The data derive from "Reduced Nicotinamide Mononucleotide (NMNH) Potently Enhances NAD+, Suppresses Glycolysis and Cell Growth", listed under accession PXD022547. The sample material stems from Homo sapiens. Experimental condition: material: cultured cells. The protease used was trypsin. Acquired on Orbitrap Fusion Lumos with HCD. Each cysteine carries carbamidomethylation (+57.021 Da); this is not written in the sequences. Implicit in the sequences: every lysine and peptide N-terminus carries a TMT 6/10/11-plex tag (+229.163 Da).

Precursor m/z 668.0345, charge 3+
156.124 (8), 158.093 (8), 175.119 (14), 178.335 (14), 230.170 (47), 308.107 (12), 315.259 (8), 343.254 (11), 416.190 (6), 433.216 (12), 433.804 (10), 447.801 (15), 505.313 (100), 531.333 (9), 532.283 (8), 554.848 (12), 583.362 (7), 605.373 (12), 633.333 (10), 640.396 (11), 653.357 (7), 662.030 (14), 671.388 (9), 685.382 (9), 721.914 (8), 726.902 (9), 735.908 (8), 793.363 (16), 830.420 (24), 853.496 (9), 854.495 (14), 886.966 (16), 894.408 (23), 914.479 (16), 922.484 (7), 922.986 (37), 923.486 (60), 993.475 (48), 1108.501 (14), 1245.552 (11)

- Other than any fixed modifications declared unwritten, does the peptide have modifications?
  No modifications to list.

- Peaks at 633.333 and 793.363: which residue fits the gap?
  A gap of 160.030 fits cysteine (C) with carbamidomethylation, residue mass 160.031.

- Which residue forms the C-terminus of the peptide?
  Arginine, written R.

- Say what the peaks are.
  y1+ (175.119); y5+ (433.216); y6+ (532.283); y7+ (633.333); y8+ (793.363); y9+ (894.408); y10+ (993.475); y11+ (1108.501); y12+ (1245.552); y14++ (830.420); b1+ (343.254); b4++ (447.801); b5++ (505.313); b6++ (554.848); b7++ (605.373); b8++ (685.382); b9++ (735.908); b14++ (914.479); y1-NH3+ (158.093); y5-NH3+ (416.190); b9-H2O++ (726.902); a1+ (315.259); precursor-H2O+++ (662.030); intact tag (230.170)

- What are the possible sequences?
  - LGKHDVTCTVSGGGR, almost certain

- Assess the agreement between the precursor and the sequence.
  -0.7 ppm, based on a calculated m/z of 668.0350.